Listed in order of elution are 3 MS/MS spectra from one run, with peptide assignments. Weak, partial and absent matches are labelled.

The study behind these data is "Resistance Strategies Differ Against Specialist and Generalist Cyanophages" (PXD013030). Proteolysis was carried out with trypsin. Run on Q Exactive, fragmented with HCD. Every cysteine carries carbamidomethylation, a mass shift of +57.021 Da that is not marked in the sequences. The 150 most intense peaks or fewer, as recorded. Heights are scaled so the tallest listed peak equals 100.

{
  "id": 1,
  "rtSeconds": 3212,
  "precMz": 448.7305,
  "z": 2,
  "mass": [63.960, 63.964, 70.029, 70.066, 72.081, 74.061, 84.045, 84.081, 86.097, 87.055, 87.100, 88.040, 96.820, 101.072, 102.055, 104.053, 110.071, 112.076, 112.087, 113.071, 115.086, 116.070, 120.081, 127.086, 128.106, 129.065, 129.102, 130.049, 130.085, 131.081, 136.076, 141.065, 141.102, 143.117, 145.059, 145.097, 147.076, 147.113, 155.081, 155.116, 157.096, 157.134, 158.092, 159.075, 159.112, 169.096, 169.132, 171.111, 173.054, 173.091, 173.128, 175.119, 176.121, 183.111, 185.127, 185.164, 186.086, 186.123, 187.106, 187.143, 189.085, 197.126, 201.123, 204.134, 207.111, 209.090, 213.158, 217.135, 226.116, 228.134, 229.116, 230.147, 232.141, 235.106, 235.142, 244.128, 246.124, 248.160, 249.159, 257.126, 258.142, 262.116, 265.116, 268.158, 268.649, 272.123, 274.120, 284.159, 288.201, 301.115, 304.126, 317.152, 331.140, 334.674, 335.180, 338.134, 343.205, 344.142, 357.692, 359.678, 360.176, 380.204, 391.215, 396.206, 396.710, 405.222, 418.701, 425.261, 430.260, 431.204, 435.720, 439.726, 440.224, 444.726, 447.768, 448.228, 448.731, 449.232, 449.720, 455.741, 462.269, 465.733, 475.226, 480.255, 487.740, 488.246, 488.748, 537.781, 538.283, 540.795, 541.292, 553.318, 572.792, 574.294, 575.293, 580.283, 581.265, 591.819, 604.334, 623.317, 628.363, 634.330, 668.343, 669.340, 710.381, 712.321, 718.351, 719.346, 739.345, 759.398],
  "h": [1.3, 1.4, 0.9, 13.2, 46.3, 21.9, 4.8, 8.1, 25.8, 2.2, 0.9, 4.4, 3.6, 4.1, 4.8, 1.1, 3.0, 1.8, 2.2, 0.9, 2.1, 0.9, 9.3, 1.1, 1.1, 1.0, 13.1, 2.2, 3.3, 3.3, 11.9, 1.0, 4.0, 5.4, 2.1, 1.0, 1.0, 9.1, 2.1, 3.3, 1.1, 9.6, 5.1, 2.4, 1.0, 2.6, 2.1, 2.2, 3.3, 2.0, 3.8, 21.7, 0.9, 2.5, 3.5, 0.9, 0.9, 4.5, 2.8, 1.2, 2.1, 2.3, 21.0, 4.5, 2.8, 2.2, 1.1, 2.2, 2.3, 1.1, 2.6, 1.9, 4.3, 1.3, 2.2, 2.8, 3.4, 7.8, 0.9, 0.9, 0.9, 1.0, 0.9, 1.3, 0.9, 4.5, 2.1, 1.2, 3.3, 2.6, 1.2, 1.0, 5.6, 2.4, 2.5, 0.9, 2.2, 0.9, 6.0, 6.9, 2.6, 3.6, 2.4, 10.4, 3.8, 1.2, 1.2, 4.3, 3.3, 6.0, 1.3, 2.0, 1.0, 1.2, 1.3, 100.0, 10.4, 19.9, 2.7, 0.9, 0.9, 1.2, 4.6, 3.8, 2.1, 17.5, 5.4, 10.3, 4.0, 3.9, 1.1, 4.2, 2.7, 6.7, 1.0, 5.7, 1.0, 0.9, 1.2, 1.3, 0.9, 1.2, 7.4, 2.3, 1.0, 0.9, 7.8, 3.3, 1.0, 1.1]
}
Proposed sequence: DLDQHLR (90%)
Formula: C37H61N13O13
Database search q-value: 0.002
Peak assignments: 86.097 is imm. L/I, 175.119 is y1, 201.123 is a2, 448.731 is precursor²⁺, 668.343 is y5, 158.092 is y1-NH3, 84.045 is imm. Q-NH3, 88.040 is a1, 425.261 is y3, 553.318 is y4, 101.072 is imm. Q, 288.201 is y2, 110.071 is imm. H, 229.116 is b2, 391.215 is y6²⁺, 334.674 is y5²⁺, 112.087 is imm. R-NH3, 439.726 is precursor-H2O²⁺, 440.224 is precursor-H2O²⁺+i, 268.649 is y4-NH3²⁺, 176.121 is y1+i, 344.142 is b3, 87.100 is imm. L/I+i

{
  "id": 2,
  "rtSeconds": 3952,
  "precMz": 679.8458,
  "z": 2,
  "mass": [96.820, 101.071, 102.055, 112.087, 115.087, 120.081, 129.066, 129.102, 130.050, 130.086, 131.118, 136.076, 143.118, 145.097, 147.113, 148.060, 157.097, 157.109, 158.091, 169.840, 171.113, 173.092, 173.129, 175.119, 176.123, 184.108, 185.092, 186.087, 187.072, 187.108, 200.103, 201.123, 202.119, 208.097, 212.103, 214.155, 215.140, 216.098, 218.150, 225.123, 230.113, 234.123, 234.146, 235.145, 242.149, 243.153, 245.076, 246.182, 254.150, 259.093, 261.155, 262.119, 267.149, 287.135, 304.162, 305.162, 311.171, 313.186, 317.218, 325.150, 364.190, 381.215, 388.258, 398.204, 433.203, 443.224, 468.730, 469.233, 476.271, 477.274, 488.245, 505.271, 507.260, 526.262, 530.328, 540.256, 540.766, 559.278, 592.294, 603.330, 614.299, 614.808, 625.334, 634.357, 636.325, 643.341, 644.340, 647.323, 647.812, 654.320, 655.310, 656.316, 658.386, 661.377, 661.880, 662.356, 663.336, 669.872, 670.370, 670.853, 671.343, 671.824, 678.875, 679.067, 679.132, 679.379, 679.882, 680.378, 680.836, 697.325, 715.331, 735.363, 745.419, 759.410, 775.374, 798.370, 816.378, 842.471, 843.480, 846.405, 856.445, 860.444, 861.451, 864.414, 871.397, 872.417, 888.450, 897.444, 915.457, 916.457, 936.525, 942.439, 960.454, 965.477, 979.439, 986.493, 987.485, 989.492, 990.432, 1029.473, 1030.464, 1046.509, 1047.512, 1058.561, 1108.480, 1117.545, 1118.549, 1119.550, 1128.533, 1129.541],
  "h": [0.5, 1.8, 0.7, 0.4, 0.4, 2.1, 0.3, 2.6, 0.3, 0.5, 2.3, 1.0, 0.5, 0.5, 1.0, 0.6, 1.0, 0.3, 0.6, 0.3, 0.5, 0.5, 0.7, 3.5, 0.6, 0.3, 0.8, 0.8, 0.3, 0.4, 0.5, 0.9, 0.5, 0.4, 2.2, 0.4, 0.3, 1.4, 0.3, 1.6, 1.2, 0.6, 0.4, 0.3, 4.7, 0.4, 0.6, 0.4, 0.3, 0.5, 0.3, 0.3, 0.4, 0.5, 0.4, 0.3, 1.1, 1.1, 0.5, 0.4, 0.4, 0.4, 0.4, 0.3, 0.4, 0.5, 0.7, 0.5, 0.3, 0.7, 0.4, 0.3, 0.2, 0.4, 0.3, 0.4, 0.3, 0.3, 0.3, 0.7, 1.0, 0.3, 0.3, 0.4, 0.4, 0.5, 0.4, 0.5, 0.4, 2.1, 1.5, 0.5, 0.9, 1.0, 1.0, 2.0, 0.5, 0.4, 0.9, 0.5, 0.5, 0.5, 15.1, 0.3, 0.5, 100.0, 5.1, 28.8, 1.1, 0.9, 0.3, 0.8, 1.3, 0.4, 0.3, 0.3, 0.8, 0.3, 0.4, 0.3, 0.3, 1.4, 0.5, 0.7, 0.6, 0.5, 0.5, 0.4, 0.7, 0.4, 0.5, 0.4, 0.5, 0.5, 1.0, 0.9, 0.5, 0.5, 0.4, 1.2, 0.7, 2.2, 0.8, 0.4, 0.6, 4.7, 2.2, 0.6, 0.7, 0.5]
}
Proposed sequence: LQAGEDSGAAAAAVK (99%)
Formula: C56H95N17O22
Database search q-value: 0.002
Peak assignments: 1117.545 is y13, 242.149 is b2, 129.102 is y1-H2O, 1046.509 is y12, 1118.549 is y13+i, 101.071 is imm. Q, 225.123 is b2-NH3, 860.444 is y10, 216.098 is internal SGA, 745.419 is y9, 313.186 is b3, 614.299 is y14-H2O²⁺, 147.113 is y1, 658.386 is y8, 1047.512 is y12+i, 102.055 is imm. E, 1119.550 is y13+2i, 200.103 is internal GAA, 317.218 is y3, 287.135 is internal SGAA, 130.086 is y1-NH3, 861.451 is y10+i, 989.492 is y11, 243.153 is b2+i, 246.182 is y2, 388.258 is y4, 214.155 is a2, 530.328 is y6, 559.278 is y13²⁺

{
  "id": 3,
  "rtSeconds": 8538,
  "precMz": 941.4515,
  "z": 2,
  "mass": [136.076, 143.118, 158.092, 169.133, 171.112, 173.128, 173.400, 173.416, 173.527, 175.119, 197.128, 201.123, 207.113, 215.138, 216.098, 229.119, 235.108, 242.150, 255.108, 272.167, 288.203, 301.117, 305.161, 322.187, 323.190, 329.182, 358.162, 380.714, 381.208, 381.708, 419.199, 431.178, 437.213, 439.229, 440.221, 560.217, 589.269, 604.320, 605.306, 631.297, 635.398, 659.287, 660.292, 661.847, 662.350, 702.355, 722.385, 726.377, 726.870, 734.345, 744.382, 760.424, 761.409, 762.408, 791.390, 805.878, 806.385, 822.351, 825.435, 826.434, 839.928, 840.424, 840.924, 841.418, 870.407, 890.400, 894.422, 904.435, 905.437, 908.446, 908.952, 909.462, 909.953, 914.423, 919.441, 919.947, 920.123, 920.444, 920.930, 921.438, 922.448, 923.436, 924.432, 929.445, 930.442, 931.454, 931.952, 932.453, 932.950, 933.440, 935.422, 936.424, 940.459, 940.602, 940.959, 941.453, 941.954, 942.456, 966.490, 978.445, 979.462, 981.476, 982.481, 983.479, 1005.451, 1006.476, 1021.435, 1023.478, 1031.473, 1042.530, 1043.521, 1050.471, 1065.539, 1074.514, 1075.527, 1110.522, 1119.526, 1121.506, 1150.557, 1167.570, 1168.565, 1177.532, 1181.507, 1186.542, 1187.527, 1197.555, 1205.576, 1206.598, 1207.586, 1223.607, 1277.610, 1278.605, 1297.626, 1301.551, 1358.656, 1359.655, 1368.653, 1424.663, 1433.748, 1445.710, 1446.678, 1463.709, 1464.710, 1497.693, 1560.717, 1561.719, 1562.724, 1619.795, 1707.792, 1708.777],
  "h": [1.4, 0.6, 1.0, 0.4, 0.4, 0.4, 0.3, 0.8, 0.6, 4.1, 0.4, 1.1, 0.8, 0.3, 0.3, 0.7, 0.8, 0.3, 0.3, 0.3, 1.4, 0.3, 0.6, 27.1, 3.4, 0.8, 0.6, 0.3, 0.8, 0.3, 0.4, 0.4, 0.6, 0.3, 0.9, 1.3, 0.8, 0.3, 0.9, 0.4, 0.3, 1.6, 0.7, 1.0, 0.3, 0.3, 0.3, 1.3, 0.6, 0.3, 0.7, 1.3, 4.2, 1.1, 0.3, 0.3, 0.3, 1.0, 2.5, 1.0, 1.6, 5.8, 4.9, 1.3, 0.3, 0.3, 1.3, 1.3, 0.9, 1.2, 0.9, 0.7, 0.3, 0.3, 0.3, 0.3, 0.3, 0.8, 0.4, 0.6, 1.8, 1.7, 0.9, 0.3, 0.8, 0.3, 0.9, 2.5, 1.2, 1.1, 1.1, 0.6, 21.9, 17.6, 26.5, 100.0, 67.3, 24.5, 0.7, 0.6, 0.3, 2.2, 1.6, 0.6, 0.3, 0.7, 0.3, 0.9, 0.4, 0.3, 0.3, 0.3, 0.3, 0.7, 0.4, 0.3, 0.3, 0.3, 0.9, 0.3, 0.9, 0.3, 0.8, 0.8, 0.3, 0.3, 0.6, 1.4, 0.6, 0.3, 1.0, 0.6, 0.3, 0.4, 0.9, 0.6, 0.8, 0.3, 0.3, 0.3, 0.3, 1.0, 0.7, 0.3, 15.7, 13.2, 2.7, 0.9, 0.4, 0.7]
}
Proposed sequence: unassigned